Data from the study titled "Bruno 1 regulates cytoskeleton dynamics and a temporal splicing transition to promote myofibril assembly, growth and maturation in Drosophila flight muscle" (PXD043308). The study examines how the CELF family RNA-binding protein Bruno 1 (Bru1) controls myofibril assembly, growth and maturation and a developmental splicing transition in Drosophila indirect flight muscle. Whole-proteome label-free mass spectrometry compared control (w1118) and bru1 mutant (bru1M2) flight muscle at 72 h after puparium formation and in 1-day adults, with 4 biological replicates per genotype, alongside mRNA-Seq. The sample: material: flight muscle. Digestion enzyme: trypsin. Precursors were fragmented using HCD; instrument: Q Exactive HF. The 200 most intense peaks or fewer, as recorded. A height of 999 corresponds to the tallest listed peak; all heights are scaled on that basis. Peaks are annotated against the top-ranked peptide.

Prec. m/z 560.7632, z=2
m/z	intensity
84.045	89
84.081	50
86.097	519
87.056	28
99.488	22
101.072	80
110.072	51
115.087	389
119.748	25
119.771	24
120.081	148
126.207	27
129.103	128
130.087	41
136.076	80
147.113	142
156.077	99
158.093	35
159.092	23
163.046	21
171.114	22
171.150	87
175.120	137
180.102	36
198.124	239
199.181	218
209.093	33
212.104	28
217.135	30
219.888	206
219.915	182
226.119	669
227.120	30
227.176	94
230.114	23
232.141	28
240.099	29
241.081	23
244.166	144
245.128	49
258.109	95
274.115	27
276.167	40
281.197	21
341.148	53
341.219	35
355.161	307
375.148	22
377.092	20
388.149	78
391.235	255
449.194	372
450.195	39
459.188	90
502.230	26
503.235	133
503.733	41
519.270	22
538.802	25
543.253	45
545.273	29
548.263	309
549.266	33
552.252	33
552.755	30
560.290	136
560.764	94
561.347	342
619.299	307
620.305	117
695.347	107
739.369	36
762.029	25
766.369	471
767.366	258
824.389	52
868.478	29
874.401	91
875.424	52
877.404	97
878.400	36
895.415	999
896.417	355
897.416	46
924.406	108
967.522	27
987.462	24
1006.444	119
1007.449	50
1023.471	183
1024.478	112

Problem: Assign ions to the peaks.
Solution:
m/z 175.120: y1
m/z 232.141: y2
m/z 449.194: y4
m/z 548.263: y5
m/z 619.299: y6
m/z 766.369: y7
m/z 895.415: y8
m/z 1023.471: y9
m/z 226.119: b2
m/z 355.161: b3
m/z 502.230: b4
m/z 158.093: y1-17
m/z 375.148: y3-17
m/z 877.404: y8-18
m/z 1006.444: y9-17
m/z 503.235: y9-18^2
m/z 209.093: b2-17
m/z 198.124: a2
m/z 552.252: parent-17^2
m/z 560.764: parent^2
m/z 171.114: int. AV
m/z 230.114: int. QE-28
m/z 240.099: int. QE-18
m/z 258.109: int. QE
m/z 84.045: E-18 immonium
m/z 101.072: Q immonium
m/z 120.081: F immonium
m/z 227.120: b2+i
m/z 450.195: y4+i
m/z 503.733: y9-18^2+i
m/z 549.266: y5+i
m/z 552.755: parent-17^2+i
m/z 620.305: y6+i
m/z 767.366: y7+i
m/z 878.400: y8-18+i
m/z 896.417: y8+i
m/z 897.416: y8+2i
m/z 1007.449: y9-17+i
m/z 1024.478: y9+i

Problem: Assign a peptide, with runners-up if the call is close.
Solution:
#1 PQEFAVGC[Carbamidomethyl]GR | 99%

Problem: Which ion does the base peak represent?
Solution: The m/z 895.415 peak is y8, meaning the last 8 residues (EFAVGCGR), charge 1+.

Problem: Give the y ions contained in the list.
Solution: y1, y2, y4, y5, y6, y7, y8 and y9.

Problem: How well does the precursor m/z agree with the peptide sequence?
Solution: Using the theoretical m/z of 560.7638, one obtains an error of -1.1 ppm.

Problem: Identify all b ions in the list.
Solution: b2, b3 and b4.